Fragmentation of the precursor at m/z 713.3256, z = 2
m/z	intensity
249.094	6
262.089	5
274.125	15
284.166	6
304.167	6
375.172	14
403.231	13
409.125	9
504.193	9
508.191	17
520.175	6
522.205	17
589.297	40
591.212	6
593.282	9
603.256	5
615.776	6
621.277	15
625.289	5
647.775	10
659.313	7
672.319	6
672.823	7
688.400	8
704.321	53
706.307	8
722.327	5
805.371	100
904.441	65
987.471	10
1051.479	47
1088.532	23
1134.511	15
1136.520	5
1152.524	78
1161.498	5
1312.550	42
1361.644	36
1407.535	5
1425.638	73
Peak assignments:
y2 +ER	304.167
y3 +V	403.231
y5 +GE	589.297
y6 +D	704.321
y7 +T	805.371
y8 +V	904.441
y9 +M[Oxidation]	1051.479
y10 +T	1152.524
y11 +C[Carbamidomethyl]	1312.550
b2 +LC[Carbamidomethyl]	274.125
b3 +T	375.172
b4 +M[Oxidation]	522.205
b5 +V	621.277
b6 +T	722.327
y10-CH4SO	1088.532
y10-H2O	1134.511
y11-H2O^2	647.775
b4-H2O	504.193
a5	593.282
precursor	1425.638
int TM[Oxidation]	249.094
int C[Carbamidomethyl]T	262.089
int C[Carbamidomethyl]TM[Oxidation]	409.125
int C[Carbamidomethyl]TM[Oxidation]V	508.191
Best match: LC[Carbamidomethyl]TM[Oxidation]VTDGEVER
Confidence in the match: secure, 99%
Mods: carbamidomethylation on C2 and oxidation on M4
Formula: C56H96N16O23S2
Theoretical neutral mass: 1424.6276 Da
Mass error: +6.4 ppm
Share of listed intensity explained: 84%
Cleavages seen: 9 of 11
Measured neutral mass: 1424.637 Da
Order not fixed by the main ion series: G8-E9, E11-R12

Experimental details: Digestion protease: trypsin. Acquisition instrument: timsTOF Pro.